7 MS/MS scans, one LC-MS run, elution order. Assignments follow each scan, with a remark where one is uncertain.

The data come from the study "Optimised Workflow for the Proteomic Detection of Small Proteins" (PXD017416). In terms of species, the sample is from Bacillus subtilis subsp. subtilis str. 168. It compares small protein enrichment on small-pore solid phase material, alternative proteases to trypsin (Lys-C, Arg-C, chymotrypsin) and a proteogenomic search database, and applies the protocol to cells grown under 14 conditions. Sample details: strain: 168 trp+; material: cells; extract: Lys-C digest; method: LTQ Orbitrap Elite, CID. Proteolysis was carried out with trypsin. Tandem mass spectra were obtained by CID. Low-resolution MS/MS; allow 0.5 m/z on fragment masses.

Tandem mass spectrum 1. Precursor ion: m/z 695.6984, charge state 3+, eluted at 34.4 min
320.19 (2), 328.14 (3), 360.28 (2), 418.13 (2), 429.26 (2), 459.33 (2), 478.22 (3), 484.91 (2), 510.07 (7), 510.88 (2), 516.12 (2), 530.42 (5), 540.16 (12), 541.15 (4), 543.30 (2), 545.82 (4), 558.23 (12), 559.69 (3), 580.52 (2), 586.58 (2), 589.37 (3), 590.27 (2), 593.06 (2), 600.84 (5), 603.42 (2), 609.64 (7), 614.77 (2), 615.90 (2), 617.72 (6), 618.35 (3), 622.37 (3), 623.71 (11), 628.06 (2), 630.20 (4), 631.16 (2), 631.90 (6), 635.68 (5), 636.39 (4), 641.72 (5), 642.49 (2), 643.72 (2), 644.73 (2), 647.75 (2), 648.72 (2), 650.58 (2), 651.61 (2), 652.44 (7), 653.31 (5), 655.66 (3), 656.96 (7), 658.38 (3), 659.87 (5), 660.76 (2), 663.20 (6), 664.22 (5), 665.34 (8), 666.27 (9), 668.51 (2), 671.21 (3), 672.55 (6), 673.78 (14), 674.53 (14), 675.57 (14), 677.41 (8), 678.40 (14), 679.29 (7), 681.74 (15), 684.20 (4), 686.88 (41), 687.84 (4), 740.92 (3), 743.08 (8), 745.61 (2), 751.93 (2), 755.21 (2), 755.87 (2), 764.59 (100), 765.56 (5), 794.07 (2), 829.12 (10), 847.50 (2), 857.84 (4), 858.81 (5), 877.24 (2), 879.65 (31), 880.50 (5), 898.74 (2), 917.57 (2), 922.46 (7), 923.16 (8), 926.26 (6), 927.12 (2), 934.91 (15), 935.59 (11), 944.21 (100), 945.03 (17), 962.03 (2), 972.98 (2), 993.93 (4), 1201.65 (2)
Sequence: VVETEPGIK[Carbamyl]GDTASGGTKPAK
Estimated confidence: 75%
Fragment matches: {"y16++": 764.59, "y19++": 944.21, "y14++": 686.88, "y18++": 879.65, "b19++ or y19-H2O++": 934.91, "y14-H2O++": 678.40, "b5": 558.23, "b5-H2O": 540.16, "b19+++ or y19-H2O+++": 623.71, "y17++": 829.12, "b5-H2O M+1": 541.15, "b3": 328.14, "y7": 658.38}

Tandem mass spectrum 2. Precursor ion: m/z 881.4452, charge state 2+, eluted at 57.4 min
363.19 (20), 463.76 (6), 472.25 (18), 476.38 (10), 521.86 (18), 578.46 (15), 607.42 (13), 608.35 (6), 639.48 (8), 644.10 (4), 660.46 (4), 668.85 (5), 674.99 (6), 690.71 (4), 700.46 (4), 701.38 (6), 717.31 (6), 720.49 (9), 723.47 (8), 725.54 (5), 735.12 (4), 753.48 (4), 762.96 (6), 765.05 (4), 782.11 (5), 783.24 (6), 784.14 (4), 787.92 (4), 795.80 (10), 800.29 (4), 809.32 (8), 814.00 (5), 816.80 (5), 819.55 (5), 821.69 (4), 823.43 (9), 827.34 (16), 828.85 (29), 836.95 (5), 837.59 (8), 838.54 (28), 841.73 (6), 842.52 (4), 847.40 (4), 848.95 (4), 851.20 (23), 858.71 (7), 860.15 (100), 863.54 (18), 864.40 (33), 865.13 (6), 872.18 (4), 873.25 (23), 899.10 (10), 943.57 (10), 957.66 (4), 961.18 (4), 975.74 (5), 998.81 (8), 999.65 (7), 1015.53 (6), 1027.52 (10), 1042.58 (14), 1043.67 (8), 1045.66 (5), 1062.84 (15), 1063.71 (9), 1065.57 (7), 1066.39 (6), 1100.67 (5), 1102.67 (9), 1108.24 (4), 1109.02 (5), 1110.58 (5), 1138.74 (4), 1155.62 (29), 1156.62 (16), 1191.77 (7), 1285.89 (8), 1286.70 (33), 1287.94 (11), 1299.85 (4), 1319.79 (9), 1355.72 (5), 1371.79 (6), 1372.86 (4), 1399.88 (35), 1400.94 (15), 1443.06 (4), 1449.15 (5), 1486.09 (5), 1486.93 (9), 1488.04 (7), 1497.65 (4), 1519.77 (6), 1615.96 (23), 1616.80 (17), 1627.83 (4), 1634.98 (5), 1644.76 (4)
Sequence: [Carbamidomethyl]-ANAEQESRVLMLSEK
Estimated confidence: 65%
Fragment matches: {"b12": 1399.88, "b11": 1286.70, "b10": 1155.62, "b14": 1615.96, "y3": 363.19, "b9++": 521.86, "b14 M+1": 1616.80, "b10 M+1": 1156.62, "y9": 1062.84, "b10++": 578.46, "b12 M+1": 1400.94, "b9": 1042.58, "y5": 607.42, "b8": 943.57, "y4": 476.38, "y11": 1319.79, "y6": 720.49, "b13": 1486.93, "y9 M+1": 1063.71, "b9 M+1": 1043.67, "y10": 1191.77, "b13 M+1": 1488.04, "y5 M+1": 608.35, "a12": 1371.79, "y13": 1519.77, "y7": 819.55, "y9-NH3": 1045.66, "y8": 975.74, "b6": 700.46, "b10-NH3": 1138.74, "y11++": 660.46, "y8-H2O": 957.66}

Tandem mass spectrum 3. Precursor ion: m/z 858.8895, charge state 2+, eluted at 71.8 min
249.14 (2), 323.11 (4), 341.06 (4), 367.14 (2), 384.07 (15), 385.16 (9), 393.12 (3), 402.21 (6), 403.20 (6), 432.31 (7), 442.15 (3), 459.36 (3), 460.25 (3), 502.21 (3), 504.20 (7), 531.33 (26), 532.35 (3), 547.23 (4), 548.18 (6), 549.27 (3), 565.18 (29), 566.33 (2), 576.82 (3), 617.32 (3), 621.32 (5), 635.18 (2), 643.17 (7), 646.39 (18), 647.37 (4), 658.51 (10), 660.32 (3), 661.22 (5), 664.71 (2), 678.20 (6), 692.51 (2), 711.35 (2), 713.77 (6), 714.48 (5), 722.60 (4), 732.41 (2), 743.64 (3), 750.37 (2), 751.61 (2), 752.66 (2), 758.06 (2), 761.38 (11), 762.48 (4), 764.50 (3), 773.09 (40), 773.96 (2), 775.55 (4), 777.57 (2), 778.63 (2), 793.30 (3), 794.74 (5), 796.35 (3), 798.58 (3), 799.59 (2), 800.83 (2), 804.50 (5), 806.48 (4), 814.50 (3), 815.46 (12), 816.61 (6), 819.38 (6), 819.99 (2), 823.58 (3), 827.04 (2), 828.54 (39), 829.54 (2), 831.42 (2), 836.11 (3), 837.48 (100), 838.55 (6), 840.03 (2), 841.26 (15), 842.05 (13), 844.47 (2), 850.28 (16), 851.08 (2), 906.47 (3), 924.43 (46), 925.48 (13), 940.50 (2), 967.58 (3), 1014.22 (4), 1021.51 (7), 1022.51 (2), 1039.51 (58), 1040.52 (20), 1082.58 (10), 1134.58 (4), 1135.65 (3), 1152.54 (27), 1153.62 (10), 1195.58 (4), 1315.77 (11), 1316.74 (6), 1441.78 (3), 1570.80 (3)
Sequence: [Carbamyl]-ETQYIDYDDVREK
Estimated confidence: 80%
Fragment matches: {"y8": 1039.51, "y7": 924.43, "y12++": 773.09, "b4": 565.18, "y9": 1152.54, "y4": 531.33, "y8 M+1": 1040.52, "y5": 646.39, "b3-H2O": 384.07, "y7 M+1": 925.48, "y6": 761.38, "y10": 1315.77, "y10++": 658.51, "y9 M+1": 1153.62, "y8-H2O": 1021.51, "y3": 432.31, "b3": 402.21, "b4-NH3": 548.18, "y10 M+1": 1316.74, "b5-NH3": 661.22, "b4-H2O": 547.23, "y6 M+1": 762.48, "y9-H2O": 1134.58, "y5 M+1": 647.37, "y4 M+1": 532.35, "y9++": 576.82, "b6": 793.30, "y7-H2O": 906.47, "b12": 1570.80, "y9-H2O M+1": 1135.65, "b5-H2O": 660.32, "b4-NH3 M+1": 549.27, "b4 M+1": 566.33}

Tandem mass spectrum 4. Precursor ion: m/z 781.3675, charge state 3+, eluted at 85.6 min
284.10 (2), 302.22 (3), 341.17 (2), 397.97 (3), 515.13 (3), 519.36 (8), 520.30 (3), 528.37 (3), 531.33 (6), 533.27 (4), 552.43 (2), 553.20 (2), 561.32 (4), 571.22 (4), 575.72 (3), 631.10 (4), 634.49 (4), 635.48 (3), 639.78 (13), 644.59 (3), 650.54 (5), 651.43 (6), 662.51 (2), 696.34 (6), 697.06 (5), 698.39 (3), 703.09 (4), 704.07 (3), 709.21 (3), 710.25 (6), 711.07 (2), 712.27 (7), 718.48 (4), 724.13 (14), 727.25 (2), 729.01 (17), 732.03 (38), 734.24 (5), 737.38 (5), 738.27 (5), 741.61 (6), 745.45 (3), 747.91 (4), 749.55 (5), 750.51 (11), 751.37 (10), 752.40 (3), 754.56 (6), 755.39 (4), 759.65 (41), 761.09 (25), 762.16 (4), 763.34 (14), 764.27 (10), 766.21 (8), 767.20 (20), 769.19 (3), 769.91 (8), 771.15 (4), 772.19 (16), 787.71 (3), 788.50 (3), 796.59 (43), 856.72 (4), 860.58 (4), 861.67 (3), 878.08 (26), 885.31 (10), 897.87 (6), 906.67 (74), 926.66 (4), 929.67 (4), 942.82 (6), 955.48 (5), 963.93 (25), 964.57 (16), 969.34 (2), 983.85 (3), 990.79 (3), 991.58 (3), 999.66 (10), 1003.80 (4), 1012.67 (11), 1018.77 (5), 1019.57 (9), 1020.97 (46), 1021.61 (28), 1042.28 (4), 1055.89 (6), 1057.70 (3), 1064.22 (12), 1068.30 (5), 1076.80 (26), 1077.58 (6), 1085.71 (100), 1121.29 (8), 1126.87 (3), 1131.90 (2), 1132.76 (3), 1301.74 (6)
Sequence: TAENDGYEAIQLGFDDKREK[Carbamyl]
Estimated confidence: 80%
Other candidates: TAENDGYEAIQLGFDDK[Carbamyl]REK (5%)
Fragment matches (first sequence): {"y18++": 1085.71, "y15++": 906.67, "y17++": 1020.97, "y13++": 796.59, "y12++": 732.03, "b19++ or y18-H2O++": 1076.80, "y14++": 878.08, "y16++": 963.93, "y18+++": 724.13, "y10++": 639.78, "b10": 1064.22, "b18++": 1012.67, "y8-H2O": 1019.57, "y8++": 519.36}

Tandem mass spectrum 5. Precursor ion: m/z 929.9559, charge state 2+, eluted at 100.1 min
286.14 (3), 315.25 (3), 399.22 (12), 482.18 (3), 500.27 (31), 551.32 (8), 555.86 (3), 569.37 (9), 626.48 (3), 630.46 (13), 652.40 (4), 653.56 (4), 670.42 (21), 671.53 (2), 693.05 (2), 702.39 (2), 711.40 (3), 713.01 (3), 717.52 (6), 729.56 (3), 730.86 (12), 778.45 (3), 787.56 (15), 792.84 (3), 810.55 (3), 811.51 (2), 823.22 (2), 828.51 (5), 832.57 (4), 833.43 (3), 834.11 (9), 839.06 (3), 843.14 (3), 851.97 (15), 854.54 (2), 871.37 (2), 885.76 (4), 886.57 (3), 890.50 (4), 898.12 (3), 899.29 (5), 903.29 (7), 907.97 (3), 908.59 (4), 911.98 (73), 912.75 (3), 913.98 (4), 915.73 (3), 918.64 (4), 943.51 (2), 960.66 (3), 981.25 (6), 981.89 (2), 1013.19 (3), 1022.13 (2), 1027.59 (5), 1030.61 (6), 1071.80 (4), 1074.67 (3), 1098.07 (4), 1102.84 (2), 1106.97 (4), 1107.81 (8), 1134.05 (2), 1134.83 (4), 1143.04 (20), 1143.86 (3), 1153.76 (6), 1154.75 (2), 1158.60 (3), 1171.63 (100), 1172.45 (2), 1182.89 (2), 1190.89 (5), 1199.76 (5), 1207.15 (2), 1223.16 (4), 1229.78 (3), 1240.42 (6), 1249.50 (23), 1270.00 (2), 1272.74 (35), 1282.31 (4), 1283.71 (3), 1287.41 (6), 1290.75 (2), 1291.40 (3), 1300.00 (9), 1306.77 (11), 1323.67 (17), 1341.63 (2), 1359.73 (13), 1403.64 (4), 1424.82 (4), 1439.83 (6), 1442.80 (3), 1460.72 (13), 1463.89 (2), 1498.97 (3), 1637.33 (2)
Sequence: [Carbamyl]-LEITSTPNQDSPLSEGK
Estimated confidence: 85%
Calculated monoisotopic mass: 1857.8956 Da
Order not shown by the fragments: P12-L13, S14-K17
Fragment matches: {"y11": 1171.63, "y12": 1272.74, "b4": 500.27, "b6-H2O": 670.42, "y16++": 851.97, "y15++": 787.56, "y13": 1359.73, "y14": 1460.72, "y6": 630.46, "y14++": 730.86, "b3": 399.22, "b5-H2O": 569.37, "y7": 717.52, "b13": 1439.83, "b9": 1027.59, "y8": 832.57, "b4-H2O": 482.18, "b11": 1229.78, "b2": 286.14, "y14-H2O": 1442.80, "y3-H2O": 315.25, "y9": 960.66, "y10": 1074.67, "y13-H2O": 1341.63, "y9-NH3": 943.51, "b6-H2O M+1": 671.53, "y11 M+1": 1172.45}

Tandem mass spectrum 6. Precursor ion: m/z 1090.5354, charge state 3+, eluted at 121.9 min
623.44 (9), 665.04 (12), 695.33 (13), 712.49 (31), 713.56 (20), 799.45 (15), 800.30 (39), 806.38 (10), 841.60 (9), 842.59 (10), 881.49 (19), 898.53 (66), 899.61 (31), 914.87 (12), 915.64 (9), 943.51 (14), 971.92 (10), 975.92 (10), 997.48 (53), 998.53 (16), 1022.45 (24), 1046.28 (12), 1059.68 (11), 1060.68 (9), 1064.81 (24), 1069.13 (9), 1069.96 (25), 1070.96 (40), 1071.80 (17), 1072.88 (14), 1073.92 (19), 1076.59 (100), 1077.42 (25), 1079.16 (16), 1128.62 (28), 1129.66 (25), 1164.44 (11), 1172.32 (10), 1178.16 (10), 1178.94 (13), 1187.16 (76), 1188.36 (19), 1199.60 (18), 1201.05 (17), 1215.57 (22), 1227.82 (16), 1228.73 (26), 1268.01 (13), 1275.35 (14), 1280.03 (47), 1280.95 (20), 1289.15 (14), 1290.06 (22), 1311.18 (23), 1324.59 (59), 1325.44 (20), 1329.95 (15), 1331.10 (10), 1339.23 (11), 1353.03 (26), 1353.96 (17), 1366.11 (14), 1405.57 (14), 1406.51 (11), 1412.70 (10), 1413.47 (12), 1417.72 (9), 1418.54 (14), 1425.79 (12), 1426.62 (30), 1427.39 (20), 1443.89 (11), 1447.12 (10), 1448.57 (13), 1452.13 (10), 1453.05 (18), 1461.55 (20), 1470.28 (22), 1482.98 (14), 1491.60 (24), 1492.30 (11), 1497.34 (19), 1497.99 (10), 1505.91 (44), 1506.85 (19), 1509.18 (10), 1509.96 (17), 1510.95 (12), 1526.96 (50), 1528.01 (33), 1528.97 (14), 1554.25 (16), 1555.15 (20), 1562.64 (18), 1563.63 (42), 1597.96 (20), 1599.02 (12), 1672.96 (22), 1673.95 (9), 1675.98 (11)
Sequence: [Carbamyl]-VIQRGDADVMVTGGTEAPLTRMSFAGFSANK
Estimated confidence: 75%
Fragment matches: {"b8": 898.53, "b25++": 1324.59, "b9": 997.48, "y14": 1526.96, "y25++": 1280.03, "y14 M+1": 1528.01, "b6": 712.49, "b8 M+1": 899.61, "b27++": 1426.62, "b10": 1128.62, "b26++": 1353.03, "b16": 1672.96, "y11": 1215.57, "y15": 1597.96, "b8-NH3": 881.49, "b9 M+1": 998.53, "y15++": 799.45, "b12++": 665.04, "b14-NH3": 1425.79, "y15 M+1": 1599.02, "y10": 1059.68, "y28++": 1443.89, "b16 M+1": 1673.95, "y8": 841.60, "y6": 623.44, "y10 M+1": 1060.68}

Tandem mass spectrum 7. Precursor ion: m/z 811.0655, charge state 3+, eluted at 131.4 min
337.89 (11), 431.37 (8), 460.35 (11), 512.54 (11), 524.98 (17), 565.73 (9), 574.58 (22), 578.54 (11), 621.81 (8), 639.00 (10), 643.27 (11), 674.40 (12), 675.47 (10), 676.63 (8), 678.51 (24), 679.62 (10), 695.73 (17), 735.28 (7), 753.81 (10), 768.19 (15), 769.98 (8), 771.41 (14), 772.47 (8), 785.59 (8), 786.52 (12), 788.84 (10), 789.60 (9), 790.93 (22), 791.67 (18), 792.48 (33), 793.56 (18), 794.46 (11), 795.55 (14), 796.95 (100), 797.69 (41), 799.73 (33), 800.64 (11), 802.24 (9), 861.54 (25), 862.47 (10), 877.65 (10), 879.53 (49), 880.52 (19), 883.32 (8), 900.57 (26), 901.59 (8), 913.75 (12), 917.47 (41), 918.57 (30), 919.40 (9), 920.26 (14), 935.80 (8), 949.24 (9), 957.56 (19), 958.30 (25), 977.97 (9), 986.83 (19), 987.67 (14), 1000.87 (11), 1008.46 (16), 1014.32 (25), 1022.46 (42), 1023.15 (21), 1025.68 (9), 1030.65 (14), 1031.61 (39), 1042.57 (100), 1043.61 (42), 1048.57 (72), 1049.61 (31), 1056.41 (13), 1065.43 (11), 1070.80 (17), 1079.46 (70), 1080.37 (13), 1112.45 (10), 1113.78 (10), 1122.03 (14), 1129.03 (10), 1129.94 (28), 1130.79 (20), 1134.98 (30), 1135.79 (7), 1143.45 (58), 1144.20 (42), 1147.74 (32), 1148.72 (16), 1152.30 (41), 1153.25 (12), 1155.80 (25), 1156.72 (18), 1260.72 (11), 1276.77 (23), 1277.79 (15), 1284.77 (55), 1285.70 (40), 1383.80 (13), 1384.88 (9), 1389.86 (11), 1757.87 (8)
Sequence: [Carbamyl]-LFRFANSYLEVMNERENQK
Estimated confidence: 75%
Fragment matches: {"b8": 1042.57, "y8": 1048.57, "b17++": 1079.46, "b18++": 1143.45, "b10": 1284.77, "b7 or b14++": 879.53, "b8 M+1": 1043.61, "b16++": 1022.46, "y7": 917.47, "b10 M+1": 1285.70, "b6": 792.48, "y9": 1147.74, "y8 M+1": 1049.61, "y7 M+1": 918.57, "b7-H2O": 861.54, "b9": 1155.80, "b5": 678.51, "y10": 1276.77, "y9++": 574.58, "y16++": 986.83, "b15++": 957.56, "b9 M+1": 1156.72, "b6 M+1": 793.56, "y8++": 524.98, "y11++": 695.73, "y9 M+1": 1148.72, "y10 M+1": 1277.79, "b11": 1383.80, "y5": 674.40, "b3": 460.35, "y5++": 337.89, "y11": 1389.86, "b9++": 578.54, "y14++": 877.65, "y10++ or b15+++": 639.00, "b5 M+1": 679.62, "b11 M+1": 1384.88, "y6-H2O": 785.59, "b14": 1757.87, "b7-H2O++": 431.37}